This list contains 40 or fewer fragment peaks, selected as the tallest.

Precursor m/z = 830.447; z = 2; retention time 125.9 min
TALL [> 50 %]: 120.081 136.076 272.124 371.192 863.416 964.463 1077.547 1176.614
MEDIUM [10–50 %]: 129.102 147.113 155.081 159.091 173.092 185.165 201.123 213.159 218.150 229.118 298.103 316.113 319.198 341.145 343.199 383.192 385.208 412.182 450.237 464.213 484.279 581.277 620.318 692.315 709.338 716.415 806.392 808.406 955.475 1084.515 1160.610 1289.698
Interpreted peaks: y5 = 464.213; y6 = 620.318; y7 = 806.392; y8 = 863.416; y9 = 964.463; y10 = 1077.547; y11 = 1176.614; y12 = 1289.698; b3 = 272.124; b4 = 371.192; b5 = 484.279; a4 = 343.199; internal PG = 155.081; internal VI-28 = 185.165; internal VI = 213.159; F immonium = 120.081; W immonium = 159.091
ID: GDVVIVLTGWRPGSGF 0.99
Mods: none | Molecular formula: C77H118N20O21 | Monoisotopic mass: 1658.8780 Da | Intensity explained: 56% | Cleavages seen: 9 of 15 | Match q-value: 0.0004 | Precursor neutral mass: 1658.879 Da | Stretches of unproven order: G1-V3, P12-F16

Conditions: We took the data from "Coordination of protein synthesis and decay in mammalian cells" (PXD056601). organism=Mus musculus. The study asks how changes in global protein synthesis rates alter protein degradation and dilution rates in mammalian cells. It combines live-cell imaging and modelling with label-free proteomics of mouse fibroblasts (NIH/3T3) and mouse embryonic stem cells (CGR8) treated with cycloheximide or DMSO vehicle. Digestion enzyme: trypsin. Fragmentation was carried out by HCD, with Orbitrap Exploris 480 as the instrument.